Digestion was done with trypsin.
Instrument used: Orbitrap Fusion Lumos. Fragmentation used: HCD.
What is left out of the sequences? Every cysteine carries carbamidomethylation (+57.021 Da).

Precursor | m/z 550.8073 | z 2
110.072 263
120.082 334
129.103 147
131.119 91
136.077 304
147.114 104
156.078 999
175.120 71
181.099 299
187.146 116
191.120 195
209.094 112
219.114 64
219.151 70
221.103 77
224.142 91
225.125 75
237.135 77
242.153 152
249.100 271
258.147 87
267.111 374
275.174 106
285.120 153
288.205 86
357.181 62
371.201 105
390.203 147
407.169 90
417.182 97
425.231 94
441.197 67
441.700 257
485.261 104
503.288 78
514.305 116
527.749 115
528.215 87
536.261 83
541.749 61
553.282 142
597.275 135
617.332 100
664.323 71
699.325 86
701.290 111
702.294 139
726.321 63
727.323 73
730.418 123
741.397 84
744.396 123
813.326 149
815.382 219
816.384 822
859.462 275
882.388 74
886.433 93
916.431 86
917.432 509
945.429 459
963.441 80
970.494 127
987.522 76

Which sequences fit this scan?
IQELNIDQK, 0.99

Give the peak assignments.
y1-H2O+ 129.103, y1+ 147.114, b2-H2O+ 224.142, b2-NH3+ 225.125, b2+ 242.153, y2-NH3+ 258.147, y2+ 275.174, b3+ 371.201, y3+ 390.203, y8-H2O++ 485.261, y4+ 503.288, y5+ 617.332, y6+ 730.418, y7+ 859.462, y8-NH3+ 970.494, y8+ 987.522

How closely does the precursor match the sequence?
The theoretical m/z is 550.8009, which gives an error of +11.5 ppm.